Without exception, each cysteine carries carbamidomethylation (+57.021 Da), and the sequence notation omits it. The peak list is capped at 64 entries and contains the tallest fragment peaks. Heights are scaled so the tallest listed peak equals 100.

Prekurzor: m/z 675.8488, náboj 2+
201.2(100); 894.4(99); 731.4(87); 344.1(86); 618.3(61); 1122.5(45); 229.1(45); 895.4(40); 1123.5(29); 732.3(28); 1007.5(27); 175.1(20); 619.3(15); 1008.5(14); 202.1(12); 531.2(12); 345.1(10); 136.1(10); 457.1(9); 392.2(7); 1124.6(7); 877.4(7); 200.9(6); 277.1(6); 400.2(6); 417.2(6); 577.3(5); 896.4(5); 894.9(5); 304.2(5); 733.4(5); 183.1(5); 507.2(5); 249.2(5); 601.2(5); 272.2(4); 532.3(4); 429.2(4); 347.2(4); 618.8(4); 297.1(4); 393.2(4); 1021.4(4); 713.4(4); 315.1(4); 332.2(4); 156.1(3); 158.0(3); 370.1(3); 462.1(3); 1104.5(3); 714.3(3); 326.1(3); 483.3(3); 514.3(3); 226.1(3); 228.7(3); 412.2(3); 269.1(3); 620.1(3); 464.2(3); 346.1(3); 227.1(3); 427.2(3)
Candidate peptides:
* DIDLYLSNLER | firm
Modified residues: none
Formula: C59H95N15O21
Theoretical neutral mass: 1349.6827 Da
Error: +0.3 ppm
Bonds covered: 9 of 10
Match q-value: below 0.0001
Protein match: Protein Thf1 (thf1, Q116P5)
Organism: Trichodesmium erythraeum
Measured neutral mass: 1349.683 Da
Stretches of unproven order: D1-I2
Matched peaks:
201.2	a2
894.4	y7
731.4	y6
344.1	b3
618.3	y5
1122.5	y9
229.1	b2
1123.5	y9+i
732.3	y6+i
1007.5	y8
175.1	y1
1008.5	y8+i
531.2	y4
136.1	immonium Y
457.1	b4
877.4	y7-NH3
400.2	y3-NH3
417.2	y3
304.2	y2
733.4	b6
601.2	y5-NH3
532.3	y4+i
429.2	a4
713.4	y6-H2O
158.0	y1-NH3
1104.5	y9-H2O
326.1	b3-H2O
514.3	y4-NH3

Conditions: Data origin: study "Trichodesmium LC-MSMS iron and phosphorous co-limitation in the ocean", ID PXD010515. The sample originates from Trichodesmium erythraeum IMS101. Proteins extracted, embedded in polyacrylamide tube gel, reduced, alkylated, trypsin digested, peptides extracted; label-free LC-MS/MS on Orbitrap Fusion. Recorded for this sample: strain: IMS101. Cleaved with trypsin. Spectrometer: Orbitrap Fusion. Fragment m/z values are accurate only to about 0.5.